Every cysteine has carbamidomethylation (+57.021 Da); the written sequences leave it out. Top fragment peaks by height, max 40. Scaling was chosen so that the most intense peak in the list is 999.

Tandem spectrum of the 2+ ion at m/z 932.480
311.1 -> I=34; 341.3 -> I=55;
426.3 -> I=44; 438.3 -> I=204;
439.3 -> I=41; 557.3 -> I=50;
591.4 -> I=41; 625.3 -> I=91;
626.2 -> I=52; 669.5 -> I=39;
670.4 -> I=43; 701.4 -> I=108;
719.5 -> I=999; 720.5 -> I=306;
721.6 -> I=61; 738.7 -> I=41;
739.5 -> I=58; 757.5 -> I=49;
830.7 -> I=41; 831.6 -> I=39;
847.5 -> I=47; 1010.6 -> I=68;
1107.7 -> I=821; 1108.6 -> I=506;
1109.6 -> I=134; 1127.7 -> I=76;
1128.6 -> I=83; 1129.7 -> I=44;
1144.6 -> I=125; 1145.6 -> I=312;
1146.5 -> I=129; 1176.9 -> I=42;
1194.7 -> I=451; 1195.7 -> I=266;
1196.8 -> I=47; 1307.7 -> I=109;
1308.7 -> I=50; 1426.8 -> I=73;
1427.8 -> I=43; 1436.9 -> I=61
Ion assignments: 341.3 y(3), 438.3 y(4), 439.3 y(4) isotope, 557.3 b(5), 670.4 b(6), 701.4 y(7)-H2O, 719.5 y(7), 720.5 y(7) isotope, 739.5 b(7)-H2O, 757.5 b(7), 830.7 y(8)-NH3, 847.5 y(8), 1010.6 y(9), 1107.7 y(10), 1108.6 y(10) isotope, 1127.7 b(10)-H2O, 1128.6 b(10)-NH3, 1129.7 b(10)-NH3 isotope, 1145.6 b(10), 1146.5 b(10) isotope, 1194.7 y(11), 1195.7 y(11) isotope, 1307.7 y(12), 1308.7 y(12) isotope, 1426.8 b(13), 1427.8 b(13) isotope, 1436.9 y(13)
Candidate: IQ[Deamidated]GQELSPYQPPSPPPK
Probability: 60%
Next best: IQGQ[Deamidated]ELSPYQPPSPPPK (prob. 40%)
Positional isomers that this scan does not fully resolve.

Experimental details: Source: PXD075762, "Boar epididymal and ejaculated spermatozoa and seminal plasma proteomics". The specimen is from Sus scrofa domesticus. Sample conditions: strain: Pietrain; material: epididymal spermatozoa; health: mature fertile; fraction: gel band 14; extract: SDS extraction, SDS-PAGE in-gel tryptic digest. The protein sample was treated with trypsin for digestion. How were the spectra acquired? On LTQ Orbitrap Velos, using CID. The fragment scans are low resolution (about ±0.5 m/z).